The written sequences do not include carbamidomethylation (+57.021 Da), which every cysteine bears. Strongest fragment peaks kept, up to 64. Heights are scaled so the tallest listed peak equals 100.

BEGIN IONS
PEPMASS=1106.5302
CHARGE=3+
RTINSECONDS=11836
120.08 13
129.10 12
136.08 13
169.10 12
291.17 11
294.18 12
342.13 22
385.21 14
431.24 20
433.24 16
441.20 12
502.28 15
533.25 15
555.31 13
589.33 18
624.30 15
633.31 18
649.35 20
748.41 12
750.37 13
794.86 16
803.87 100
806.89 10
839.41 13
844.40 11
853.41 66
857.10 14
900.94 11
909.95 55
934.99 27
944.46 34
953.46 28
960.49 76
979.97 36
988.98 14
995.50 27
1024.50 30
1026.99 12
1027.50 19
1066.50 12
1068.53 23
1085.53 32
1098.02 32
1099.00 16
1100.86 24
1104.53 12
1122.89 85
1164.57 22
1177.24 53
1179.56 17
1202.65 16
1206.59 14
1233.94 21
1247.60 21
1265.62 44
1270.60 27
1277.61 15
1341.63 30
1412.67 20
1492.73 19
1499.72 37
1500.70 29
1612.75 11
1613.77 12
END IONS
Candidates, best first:
1. ELVDRHGEEVTPEDVLSAAM[+15.9949]YPDVFAHFK, probability 99%
Modifications: oxidation on M20
Elemental formula: C148H221N37O48S
Calculated mass: 3316.5710 Da
Matched intensity: 64%
Protein: Pyruvate carboxylase, mitochondrial (PC, P11498)
Location: 993-1021
Measured neutral mass: 3316.569 Da
Fragment annotation: 803.87 b14 2+, 960.49 y8, 853.41 b15 2+, 909.95 b16 2+, 1265.62 b11, 1499.72 y13, 979.97 b18-H2O 2+, 944.46 b17-H2O 2+, 1098.02 b20 2+, 1024.50 b19 2+, 1341.63 y11, 953.46 b17 2+, 1270.60 y10, 1100.86 precursor-NH3 3+, 1164.57 b10, 342.13 int. PED, 1247.60 b11-H2O, 1412.67 y12, 649.35 y5, 431.24 y3, 633.31 b11 2+, 1179.56 b21 2+, 794.86 b14-H2O 2+, 502.28 y4, 533.25 b9 2+, 624.30 b11-H2O 2+, 988.98 b18 2+, 1206.59 y10-CH4SO, 136.08 Imm-Y, 120.08 Imm-F, 1026.99 y18 2+, 748.41 y6, 294.18 y2, 129.10 y1-H2O, 441.20 int. PEDV, 900.94 b16-H2O 2+, 844.40 b15-H2O 2+, 806.89 y14 2+

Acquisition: Material from Homo sapiens was analysed. The peptides result from digestion with trypsin. The fragmentation method was HCD.